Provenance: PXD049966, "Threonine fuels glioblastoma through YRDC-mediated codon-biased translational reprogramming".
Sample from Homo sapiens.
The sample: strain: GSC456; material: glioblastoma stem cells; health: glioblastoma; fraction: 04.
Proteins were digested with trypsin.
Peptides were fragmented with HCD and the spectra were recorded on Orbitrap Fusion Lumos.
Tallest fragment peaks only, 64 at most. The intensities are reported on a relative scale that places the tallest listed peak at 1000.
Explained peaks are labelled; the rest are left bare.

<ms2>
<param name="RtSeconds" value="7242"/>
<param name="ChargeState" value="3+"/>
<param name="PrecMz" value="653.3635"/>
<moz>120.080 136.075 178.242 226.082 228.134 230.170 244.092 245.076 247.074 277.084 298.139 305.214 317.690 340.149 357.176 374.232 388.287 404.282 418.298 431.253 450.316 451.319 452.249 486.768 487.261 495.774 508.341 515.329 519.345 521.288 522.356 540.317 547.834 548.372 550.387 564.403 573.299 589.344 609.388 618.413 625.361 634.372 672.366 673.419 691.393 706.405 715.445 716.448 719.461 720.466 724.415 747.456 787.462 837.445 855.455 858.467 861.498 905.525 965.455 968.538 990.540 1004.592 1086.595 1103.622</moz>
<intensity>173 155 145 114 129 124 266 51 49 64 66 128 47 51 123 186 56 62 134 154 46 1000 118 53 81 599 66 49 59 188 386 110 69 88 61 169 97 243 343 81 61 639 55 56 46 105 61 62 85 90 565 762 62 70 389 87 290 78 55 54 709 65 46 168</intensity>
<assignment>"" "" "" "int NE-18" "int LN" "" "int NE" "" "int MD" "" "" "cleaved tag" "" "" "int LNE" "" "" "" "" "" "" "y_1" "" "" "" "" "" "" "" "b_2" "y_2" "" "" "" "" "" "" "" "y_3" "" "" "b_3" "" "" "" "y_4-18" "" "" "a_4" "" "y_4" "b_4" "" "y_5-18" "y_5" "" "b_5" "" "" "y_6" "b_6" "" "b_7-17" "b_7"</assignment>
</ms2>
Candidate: [TMTpro]-SELLNELMDSAK[TMTpro]
Confidence: 0.99
Molecular formula: C72[13C]14H146N16[15N]4O28S; Calculated mass: 1957.0687 Da; Precursor mass error: -0.0 ppm; Cleavages seen: 10 of 11; Measured neutral mass: 1957.069 Da